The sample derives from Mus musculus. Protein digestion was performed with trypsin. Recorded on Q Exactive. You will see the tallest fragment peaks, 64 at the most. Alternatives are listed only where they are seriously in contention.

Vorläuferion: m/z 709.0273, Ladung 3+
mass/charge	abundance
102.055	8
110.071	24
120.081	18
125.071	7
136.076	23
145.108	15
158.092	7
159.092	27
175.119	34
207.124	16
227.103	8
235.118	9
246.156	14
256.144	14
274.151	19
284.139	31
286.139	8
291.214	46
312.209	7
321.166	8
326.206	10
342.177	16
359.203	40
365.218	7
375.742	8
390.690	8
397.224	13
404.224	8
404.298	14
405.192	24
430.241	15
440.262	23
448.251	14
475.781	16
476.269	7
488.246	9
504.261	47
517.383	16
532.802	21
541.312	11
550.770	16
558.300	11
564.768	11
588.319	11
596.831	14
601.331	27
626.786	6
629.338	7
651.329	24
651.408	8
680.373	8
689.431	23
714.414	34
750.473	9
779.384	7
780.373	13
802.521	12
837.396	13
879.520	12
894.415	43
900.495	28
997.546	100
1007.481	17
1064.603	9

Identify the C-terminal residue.
R (arginine).

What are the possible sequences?
(+144.10)-EMVFEGGPHPWILEPSR
ID confidence: firm, 99%

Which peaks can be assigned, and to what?
102.055 → E immonium
110.071 → H immonium
120.081 → F immonium
145.108 → cleaved tag
158.092 → y1-NH3
159.092 → W immonium
175.119 → y1
207.124 → int PH-CO
227.103 → int EP
235.118 → int PH
246.156 → a1
256.144 → int PW-CO
274.151 → b1
284.139 → int PW
342.177 → y3-NH3
359.203 → y3
397.224 → int PWI
405.192 → b2
476.269 → a3
488.246 → y4
504.261 → b3
564.768 → b9^2
601.331 → y5
651.329 → b4
714.414 → y6
780.373 → b5
837.396 → b6
894.415 → b7
900.495 → y7
997.546 → y8

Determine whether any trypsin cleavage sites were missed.
No, none.

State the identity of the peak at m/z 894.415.
The signal at m/z 894.415 is annotated b7: the first 7 residues (EMVFEGG), charge 1+.